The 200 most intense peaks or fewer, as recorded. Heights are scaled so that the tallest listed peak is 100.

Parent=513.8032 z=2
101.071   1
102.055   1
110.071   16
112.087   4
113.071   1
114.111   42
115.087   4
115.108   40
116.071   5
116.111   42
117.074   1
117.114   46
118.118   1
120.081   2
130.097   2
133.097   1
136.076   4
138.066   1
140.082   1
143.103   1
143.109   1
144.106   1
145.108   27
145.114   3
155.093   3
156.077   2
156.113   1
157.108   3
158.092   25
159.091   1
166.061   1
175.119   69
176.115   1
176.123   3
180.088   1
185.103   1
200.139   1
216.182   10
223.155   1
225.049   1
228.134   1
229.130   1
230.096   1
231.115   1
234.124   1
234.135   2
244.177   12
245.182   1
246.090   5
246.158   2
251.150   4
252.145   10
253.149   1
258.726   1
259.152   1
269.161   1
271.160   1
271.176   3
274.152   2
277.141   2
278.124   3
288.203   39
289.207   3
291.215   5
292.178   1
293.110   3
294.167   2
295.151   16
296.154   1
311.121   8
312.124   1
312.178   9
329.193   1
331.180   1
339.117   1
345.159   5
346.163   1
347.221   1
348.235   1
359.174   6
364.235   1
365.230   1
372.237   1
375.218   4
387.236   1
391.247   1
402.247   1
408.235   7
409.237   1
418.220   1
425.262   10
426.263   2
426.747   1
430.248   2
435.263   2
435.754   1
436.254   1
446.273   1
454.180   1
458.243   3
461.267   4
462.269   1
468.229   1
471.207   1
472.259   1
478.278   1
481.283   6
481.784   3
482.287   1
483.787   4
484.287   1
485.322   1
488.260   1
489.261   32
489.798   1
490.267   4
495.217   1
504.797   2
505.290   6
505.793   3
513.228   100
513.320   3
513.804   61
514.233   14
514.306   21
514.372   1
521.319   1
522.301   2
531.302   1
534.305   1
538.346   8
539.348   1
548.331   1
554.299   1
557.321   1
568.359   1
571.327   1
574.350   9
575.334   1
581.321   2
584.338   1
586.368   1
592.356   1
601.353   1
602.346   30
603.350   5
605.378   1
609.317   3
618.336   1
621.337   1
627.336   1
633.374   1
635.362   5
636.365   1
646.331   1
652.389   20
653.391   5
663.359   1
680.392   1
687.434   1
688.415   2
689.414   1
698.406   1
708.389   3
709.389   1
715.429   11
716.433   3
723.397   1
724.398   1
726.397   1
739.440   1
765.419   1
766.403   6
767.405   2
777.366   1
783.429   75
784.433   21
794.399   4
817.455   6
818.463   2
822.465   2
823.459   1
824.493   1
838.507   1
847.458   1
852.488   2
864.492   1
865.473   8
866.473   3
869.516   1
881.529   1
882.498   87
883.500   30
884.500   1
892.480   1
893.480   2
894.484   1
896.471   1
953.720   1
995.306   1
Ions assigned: 175.119: y1, 312.178: y2, 425.262: y3, 538.346: y4, 652.389: y5, 783.429: y6, 244.177: b1, 375.218: b2, 489.261: b3, 602.346: b4, 715.429: b5, 852.488: b6, 426.747: b6^2, 157.108: y1-18, 158.092: y1-17, 294.167: y2-18, 295.151: y2-17, 408.235: y3-17, 521.319: y4-17, 635.362: y5-17, 766.403: y6-17, 584.338: b4-18, 698.406: b5-17, 216.182: a1, 347.221: a2, 461.267: a3, 574.350: a4, 687.434: a5, 824.493: a6, 504.797: p-18^2, 505.290: p-17^2, 513.804: p^2, 200.139: int(NI-28), 223.155: int(LH-28), 228.134: int(NI), 246.090: int(MN), 251.150: int(LH), 359.174: int(MNI), 364.235: int(ILH), 472.259: int(MNIL), 478.278: int(NILH), 110.071: imm. H, 112.087: imm. R-17, 145.108: whole tag, 114.111: tag reporter, 115.108: tag reporter, 116.111: tag reporter, 117.114: tag reporter, 118.118: tag reporter 13C, 176.123: y1 13C, 245.182: b1 13C, 296.154: y2-17 13C, 409.237: y3-17 13C, 426.263: y3 13C, 462.269: a3 13C, 490.267: b3 13C, 505.793: p-17^2 13C, 514.306: p^2 13C, 539.348: y4 13C, 603.350: b4 13C, 636.365: y5-17 13C, 653.391: y5 13C, 716.433: b5 13C, 767.405: y6-17 13C, 784.433: y6 13C
Likeliest peptide: [+144.1021]-VMNILHR
Posterior probability: 99%
Modified residues: an iTRAQ 4-plex tag on the N-terminus; Calculated mass: 1025.5926 Da; Explained intensity: 61%; Observed mass: 1025.592 Da

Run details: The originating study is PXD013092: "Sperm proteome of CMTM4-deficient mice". Organism of origin: Mus musculus. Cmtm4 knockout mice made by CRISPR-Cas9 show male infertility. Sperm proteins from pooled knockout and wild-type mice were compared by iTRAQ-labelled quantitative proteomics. Sample details: material: sperm; itraq mix: Cmtm4 knockout and wild type. Digestion: trypsin. Instrument = Q Exactive.